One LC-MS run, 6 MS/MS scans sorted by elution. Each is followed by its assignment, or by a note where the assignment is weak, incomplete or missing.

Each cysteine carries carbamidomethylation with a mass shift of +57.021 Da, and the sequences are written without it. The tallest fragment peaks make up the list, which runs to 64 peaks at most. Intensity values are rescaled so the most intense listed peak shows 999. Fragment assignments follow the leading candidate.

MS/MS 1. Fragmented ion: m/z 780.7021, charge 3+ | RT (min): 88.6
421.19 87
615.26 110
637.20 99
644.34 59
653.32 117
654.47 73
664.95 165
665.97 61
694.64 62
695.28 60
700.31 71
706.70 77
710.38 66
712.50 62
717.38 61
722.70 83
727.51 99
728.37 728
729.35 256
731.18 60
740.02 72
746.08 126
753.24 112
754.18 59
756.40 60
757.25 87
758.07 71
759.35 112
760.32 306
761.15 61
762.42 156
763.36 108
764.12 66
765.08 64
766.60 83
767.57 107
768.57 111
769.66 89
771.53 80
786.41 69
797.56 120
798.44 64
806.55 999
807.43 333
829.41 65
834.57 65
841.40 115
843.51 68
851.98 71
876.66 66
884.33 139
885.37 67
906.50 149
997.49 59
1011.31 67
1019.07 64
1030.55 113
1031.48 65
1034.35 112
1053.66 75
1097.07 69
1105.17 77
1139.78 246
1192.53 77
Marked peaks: b5 (615.26), y5-NH3 (637.20), y11²⁺ (664.95), b6-H2O (710.38), b6 or b13²⁺ (728.37), y14-H2O²⁺ or a7 (797.56), y14²⁺ (806.55), b15²⁺ (843.51), y7 (884.33), y7 M+1 (885.37), y8 (997.49), b19²⁺ (1097.07)
Candidates, best first:
  WVDDVIPDAPYAITEDFMNK selected as M+1, very likely
Backbone bonds with an ion: 7 of 19
Neutral mass: 2339.084 Da (M+1 peak)
Order not shown by the fragments: W1-V5, P7-A9, P10-A12, T14-E15, D16-N19

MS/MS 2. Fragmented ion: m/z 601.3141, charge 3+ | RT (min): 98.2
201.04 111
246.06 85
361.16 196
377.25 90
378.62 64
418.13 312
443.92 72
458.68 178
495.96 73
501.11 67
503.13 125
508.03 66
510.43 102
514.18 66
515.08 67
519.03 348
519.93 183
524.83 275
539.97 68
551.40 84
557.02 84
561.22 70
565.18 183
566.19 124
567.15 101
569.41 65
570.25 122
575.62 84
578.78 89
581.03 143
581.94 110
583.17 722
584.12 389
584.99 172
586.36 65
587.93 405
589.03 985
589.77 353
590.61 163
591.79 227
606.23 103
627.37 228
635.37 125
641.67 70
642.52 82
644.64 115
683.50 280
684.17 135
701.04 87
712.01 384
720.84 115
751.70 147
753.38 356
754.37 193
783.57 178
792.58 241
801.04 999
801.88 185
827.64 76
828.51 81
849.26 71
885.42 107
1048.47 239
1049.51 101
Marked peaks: b2 (201.04), y2 (246.06), y3 (361.16), y7²⁺ (377.25), y4 (418.13), y8²⁺ (458.68), y5 (519.03), b9²⁺ (524.83), y10²⁺ (587.93), y6 (606.23), b6 (627.37), y11-H2O²⁺ (635.37), b11²⁺ (641.67), b12-H2O²⁺ (683.50), y12²⁺ (701.04), b13-H2O²⁺ (712.01), b13²⁺ (720.84), y7 (753.38), y7 M+1 (754.37), y14²⁺ (801.04), b8 (885.42), b9 (1048.47), b9 M+1 (1049.51)
Candidates, best first:
  SLVTIIEEYFSTGDVK selected as M+1, near certain
Backbone bonds with an ion: 10 of 15
Neutral mass: 1800.920 Da (M+1 peak)
Order not shown by the fragments: S1-L2, V3-T4, V15-K16

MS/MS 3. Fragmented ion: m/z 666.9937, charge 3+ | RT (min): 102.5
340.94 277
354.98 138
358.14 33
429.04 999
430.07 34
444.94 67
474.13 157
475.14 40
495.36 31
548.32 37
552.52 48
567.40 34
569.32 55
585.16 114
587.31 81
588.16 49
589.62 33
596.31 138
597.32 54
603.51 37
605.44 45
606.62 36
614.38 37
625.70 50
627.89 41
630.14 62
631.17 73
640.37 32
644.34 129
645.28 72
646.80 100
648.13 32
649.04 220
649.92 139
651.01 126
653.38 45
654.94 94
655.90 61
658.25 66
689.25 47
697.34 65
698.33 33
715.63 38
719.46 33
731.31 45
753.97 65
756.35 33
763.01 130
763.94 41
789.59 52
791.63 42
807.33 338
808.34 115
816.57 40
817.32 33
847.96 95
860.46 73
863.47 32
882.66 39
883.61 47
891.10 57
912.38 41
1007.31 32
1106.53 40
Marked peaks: y4 (474.13), y4 M+1 (475.14), y5-H2O (569.32), y5 (587.31), y11²⁺ (596.31), y6 (644.34), y6 M+1 (645.28), y7 (731.31), b14²⁺ (763.01), b7 (807.33), b7 M+1 (808.34), b16²⁺ (847.96), y8 (860.46), y16²⁺ (891.10), b17²⁺ (912.38)
Candidates, best first:
  GCFSELISLMESGLGLER selected as M+1, near certain
Backbone bonds with an ion: 9 of 17
Neutral mass: 1997.959 Da (M+1 peak)
Order not shown by the fragments: G1-C2, F3-I7, S8-M10, G15-L16

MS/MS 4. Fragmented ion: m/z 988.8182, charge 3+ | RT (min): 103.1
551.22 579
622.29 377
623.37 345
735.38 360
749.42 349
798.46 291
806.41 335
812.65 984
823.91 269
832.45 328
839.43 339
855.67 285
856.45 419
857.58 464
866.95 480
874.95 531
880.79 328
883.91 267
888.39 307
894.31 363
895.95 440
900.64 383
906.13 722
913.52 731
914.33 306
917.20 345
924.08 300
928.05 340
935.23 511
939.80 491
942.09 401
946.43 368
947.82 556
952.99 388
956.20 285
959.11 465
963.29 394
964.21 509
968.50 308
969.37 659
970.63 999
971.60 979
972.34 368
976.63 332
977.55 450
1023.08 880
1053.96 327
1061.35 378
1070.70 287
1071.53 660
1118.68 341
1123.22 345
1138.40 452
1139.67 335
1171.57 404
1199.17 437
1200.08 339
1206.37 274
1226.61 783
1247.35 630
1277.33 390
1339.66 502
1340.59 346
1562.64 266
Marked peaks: y5 (551.22), y6 (622.29), y7 (735.38), y8 (806.41), y15²⁺ (812.65), y16²⁺ (855.67), y17²⁺ or b16²⁺ (913.52), y9 or b8 (935.23), y20²⁺ (1070.70), b22²⁺ (1206.37)
Candidates, best first:
  IAVPM(ox)FFLAMDSPQNFDSEALAGTVFK selected as M+2, toss-up
  IAVPMFFLAM(ox)DSPQNFDSEALAGTVFK selected as M+2, long shot
  IAVPMFFLAM(ox)DSPQN(deam)FDSEALAGTVFK selected as M+1, long shot
Neutral mass: 2963.433 Da (M+2 peak)

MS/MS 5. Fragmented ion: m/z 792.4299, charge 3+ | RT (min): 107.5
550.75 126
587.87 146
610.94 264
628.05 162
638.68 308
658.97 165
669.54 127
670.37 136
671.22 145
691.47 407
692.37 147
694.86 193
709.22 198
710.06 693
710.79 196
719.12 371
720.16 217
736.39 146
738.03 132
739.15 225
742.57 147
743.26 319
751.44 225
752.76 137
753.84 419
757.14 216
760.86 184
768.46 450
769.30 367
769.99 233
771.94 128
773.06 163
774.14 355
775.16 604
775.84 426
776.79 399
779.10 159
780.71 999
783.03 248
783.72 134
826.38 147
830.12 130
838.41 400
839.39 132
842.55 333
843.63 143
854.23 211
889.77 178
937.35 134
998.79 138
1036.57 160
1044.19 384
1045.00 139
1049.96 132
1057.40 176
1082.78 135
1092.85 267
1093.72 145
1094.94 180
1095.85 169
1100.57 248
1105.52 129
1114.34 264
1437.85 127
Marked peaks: b14²⁺ (638.68), b8 (751.44), b17²⁺ (826.38), b21²⁺ (1044.19), b22²⁺ (1100.57), b12 (1105.52)
Candidates, best first:
  PATPTIIGALLGLGTQM(ox)YSNALR selected as M+1, toss-up
Neutral mass: 2374.268 Da (M+1 peak)

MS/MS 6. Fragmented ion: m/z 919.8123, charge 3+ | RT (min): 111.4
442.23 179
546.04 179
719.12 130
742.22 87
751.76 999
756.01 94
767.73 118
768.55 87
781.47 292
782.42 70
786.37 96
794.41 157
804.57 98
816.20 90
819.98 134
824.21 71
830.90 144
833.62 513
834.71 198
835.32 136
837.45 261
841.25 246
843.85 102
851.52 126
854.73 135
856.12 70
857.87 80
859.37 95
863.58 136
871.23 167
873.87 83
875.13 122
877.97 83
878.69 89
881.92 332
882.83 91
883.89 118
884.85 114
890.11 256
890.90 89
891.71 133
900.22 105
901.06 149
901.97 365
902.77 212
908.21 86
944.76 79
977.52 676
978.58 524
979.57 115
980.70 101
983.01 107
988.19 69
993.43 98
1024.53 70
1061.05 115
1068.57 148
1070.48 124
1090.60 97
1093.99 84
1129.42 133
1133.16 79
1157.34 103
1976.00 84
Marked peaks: y4 (442.23), y10²⁺ (546.04), y7 (781.47), y7 M+1 (782.42), b15-H2O²⁺ (824.21), b15²⁺ (833.62), b16²⁺ (890.11), y9 (977.52), y9 M+1 (978.58), b18²⁺ (988.19), y10 (1090.60), b11 (1129.42)
Candidates, best first:
  MVMPGDNVTAIFELM(ox)LPVPLEPGLR selected as M+2, toss-up
  M(ox)VMPGDNVTAIFELMLPVPLEPGLR selected as M+2, long shot
  MVM(ox)PGDNVTAIFELMLPVPLEPGLR selected as M+2, long shot
Positional isomers that this scan does not fully resolve.
Neutral mass: 2756.415 Da (M+2 peak)

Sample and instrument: The digestion used trypsin. Ion dissociation was performed by CID. Fragments were measured at unit resolution, so match them within 0.5 m/z.